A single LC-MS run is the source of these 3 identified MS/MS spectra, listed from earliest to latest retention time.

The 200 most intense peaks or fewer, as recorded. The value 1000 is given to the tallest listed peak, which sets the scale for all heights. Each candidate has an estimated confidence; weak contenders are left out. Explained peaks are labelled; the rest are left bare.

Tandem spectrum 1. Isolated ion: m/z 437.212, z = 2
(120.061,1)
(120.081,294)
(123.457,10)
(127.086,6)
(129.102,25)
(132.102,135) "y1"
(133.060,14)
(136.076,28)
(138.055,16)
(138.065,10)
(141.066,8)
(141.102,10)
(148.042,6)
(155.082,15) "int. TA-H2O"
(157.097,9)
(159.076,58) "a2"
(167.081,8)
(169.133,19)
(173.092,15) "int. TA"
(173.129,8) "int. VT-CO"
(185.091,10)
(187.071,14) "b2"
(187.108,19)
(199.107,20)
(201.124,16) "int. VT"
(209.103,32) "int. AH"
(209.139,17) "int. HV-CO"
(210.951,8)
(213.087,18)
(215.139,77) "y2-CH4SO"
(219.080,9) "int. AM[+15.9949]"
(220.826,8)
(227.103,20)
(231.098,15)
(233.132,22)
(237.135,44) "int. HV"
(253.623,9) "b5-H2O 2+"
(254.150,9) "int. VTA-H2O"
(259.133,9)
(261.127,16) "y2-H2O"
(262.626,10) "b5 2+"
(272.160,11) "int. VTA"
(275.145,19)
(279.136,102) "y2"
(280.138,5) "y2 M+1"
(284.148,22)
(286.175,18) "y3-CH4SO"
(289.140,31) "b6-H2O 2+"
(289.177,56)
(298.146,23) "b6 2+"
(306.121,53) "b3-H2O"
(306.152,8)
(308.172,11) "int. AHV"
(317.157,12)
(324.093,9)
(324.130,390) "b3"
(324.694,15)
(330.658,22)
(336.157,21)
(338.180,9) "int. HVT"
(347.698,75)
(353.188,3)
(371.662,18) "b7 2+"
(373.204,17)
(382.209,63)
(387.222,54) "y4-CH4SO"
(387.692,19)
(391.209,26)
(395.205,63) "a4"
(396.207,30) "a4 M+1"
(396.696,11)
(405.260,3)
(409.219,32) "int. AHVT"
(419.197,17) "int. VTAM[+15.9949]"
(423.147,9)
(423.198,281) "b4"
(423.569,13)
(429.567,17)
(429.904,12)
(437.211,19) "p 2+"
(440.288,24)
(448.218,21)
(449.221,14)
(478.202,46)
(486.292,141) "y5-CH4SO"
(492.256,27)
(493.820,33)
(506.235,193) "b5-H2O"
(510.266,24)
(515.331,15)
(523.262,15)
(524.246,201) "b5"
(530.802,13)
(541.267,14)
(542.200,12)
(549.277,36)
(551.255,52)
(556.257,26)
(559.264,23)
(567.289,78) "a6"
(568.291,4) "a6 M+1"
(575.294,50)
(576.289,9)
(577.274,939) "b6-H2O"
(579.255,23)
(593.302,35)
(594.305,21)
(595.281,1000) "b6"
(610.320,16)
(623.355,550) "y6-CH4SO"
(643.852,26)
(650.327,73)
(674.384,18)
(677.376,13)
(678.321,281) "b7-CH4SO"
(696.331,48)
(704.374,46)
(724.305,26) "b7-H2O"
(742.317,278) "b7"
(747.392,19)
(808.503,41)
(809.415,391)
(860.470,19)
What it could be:
1. DAHVTAM[+15.9949]L (prob. 99%)
Chemical formula: C36H60N10O13S | Share of listed intensity explained: 70% | Organism: Homo sapiens | Precursor neutral mass: 872.409 Da

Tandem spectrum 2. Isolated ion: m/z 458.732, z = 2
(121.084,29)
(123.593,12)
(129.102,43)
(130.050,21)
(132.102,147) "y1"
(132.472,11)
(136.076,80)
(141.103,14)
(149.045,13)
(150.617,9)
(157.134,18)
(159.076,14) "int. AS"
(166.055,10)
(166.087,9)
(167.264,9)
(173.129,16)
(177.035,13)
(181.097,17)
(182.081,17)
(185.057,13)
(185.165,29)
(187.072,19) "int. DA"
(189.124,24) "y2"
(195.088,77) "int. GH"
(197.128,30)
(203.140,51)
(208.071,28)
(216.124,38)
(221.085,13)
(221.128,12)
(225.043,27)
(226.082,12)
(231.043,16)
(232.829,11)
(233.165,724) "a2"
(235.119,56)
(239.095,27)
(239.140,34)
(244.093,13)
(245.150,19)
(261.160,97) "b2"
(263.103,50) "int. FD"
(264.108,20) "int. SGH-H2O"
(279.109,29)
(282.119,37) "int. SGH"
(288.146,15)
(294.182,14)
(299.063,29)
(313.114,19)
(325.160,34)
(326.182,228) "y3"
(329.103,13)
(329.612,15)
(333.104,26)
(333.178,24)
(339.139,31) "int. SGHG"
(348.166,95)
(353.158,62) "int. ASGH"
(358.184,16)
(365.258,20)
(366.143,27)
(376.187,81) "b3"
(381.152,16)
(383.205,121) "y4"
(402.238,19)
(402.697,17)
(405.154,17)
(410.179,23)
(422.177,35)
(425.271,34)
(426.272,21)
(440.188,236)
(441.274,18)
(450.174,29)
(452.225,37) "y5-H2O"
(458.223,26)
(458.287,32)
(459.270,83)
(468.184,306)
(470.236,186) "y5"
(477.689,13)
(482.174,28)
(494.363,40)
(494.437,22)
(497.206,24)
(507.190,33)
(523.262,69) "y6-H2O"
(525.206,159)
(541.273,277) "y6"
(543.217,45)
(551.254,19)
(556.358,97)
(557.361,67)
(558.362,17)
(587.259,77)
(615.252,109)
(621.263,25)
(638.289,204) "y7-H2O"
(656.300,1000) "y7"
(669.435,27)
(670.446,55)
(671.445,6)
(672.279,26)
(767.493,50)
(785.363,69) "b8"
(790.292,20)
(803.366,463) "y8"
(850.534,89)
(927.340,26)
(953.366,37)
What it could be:
1. LFDASGHGL (prob. 99%)
Chemical formula: C41H61N11O13 | Share of listed intensity explained: 56% | Organism: Homo sapiens | Precursor neutral mass: 915.449 Da

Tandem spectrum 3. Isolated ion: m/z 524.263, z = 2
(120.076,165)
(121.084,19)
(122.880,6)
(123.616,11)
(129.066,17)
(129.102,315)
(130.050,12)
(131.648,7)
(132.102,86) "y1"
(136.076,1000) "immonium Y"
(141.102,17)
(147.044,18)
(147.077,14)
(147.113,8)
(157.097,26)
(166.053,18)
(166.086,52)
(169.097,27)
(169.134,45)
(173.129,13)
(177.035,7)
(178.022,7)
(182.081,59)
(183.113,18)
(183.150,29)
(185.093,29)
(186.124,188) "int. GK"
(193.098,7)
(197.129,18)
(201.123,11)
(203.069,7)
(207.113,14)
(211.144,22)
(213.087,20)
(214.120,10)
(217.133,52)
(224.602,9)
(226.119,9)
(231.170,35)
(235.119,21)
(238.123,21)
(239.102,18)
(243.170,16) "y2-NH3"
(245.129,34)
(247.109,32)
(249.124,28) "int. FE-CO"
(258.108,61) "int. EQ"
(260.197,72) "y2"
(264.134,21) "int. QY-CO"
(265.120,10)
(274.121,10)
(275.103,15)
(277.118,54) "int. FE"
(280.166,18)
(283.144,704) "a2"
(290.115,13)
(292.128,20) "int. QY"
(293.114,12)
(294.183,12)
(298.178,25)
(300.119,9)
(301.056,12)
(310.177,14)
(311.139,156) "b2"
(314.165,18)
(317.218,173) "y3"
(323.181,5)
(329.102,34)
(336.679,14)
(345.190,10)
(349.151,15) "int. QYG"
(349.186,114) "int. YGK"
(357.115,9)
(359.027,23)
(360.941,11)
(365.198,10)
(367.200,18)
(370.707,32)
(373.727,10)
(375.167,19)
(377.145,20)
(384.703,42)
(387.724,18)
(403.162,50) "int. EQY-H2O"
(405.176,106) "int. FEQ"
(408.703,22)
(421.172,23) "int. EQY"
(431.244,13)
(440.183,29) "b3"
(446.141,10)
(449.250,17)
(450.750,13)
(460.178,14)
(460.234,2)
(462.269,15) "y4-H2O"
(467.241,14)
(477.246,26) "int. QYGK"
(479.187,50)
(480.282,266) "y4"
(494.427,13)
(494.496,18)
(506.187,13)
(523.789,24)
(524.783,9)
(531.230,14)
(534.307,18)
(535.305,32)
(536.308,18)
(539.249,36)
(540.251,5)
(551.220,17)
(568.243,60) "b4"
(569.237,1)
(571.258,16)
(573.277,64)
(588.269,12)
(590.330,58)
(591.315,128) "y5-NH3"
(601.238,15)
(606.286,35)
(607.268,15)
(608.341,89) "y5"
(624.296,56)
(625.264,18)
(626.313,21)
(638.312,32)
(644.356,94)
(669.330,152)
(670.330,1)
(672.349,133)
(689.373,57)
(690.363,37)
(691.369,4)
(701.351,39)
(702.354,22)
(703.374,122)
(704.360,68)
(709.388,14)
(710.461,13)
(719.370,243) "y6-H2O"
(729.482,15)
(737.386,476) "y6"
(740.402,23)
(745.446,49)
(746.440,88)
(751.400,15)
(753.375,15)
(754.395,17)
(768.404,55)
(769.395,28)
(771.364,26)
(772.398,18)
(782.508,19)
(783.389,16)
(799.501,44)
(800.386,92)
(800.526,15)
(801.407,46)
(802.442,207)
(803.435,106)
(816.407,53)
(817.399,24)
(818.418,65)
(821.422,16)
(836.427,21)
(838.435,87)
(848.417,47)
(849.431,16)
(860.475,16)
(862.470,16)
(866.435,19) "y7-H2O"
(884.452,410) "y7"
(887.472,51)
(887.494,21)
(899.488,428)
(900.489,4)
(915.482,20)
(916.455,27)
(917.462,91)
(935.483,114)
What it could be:
1. YFEQYGKI (prob. 99%)
Chemical formula: C51H70N10O14 | Share of listed intensity explained: 47% | Precursor neutral mass: 1046.511 Da
Another precursor seems to contribute: LPSIVNDKY [z=2] - 182.08 (y1) | 211.14 (b2) | 298.18 (b3) | 310.18 (y2) | 539.25 (y4) | 638.31 (y5) | 751.40 (y6) | 838.44 (y7) | 935.48 (y8)

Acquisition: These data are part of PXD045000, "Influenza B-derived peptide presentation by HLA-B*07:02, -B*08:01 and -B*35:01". The sample was sourced from Homo sapiens. Sample conditions: strain: C1R.B*35:01; material: B-lymphoblastoid cells; genotype: transfected with HLA-B*35:01; treatment: uninfected; extract: HLA class I peptides immunopurified with W6/32 antibody; fraction: pool 7. The peptides went into the measurement without being digested by a protease. The mass spectrometer used for acquisition was Q Exactive.